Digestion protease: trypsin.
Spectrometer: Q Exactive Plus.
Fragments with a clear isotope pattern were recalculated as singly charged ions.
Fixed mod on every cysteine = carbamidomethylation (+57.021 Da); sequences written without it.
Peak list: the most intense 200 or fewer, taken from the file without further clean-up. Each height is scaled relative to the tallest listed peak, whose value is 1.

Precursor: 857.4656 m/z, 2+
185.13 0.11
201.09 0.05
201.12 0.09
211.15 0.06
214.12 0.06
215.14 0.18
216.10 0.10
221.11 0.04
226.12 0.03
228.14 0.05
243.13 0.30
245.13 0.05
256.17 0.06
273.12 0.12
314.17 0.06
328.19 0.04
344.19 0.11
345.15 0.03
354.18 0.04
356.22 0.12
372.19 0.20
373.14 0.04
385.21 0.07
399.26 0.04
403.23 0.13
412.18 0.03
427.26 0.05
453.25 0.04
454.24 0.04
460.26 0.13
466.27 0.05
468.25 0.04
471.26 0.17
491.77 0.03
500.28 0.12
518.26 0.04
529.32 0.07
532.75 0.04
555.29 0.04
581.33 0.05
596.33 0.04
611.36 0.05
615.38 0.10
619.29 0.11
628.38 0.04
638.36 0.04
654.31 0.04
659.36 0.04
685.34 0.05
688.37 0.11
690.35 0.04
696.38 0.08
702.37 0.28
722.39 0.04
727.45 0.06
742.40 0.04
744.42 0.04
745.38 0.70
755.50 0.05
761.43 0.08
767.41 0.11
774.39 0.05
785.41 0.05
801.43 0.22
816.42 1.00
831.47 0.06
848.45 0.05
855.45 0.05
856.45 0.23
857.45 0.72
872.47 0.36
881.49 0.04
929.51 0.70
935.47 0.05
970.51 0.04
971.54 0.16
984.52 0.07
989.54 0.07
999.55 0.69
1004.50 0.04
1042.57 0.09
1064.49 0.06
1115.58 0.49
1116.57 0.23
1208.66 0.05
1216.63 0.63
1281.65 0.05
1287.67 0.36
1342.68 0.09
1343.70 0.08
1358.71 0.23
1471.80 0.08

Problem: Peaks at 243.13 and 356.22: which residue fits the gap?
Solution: Gap 113.09: leucine or isoleucine (L/I), residue mass 113.08.

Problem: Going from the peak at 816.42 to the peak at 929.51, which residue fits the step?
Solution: The gap comes to 113.09. The residue that fits is leucine or isoleucine (L/I), residue mass 113.08.

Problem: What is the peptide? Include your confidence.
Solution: LEIAATWLAGGLDVER
Posterior probability: 0.99
Other candidates: none in contention

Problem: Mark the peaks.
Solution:
403.23,y3
518.26,y4
688.37,y6
745.38,y7
816.42,y8
929.51,y9
1115.58,y10
1216.63,y11
1287.67,y12
1358.71,y13
1471.80,y14
243.13,b2
356.22,b3
427.26,b4
581.33,b6-H2O
767.41,b7-H2O
215.14,a2
399.26,a4
848.45,parent-H2O(2+)
185.13,internal IA
228.14,internal GGL
256.17,internal IAA
314.17,internal EIA
385.21,internal EIAA

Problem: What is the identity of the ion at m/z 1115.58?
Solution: m/z 1115.58: y10, the last 10 residues (WLAGGLDVER), charge 1+.

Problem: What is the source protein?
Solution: Tryptophan--tRNA ligase (trpS, Q9HVX6), residues 62 to 77.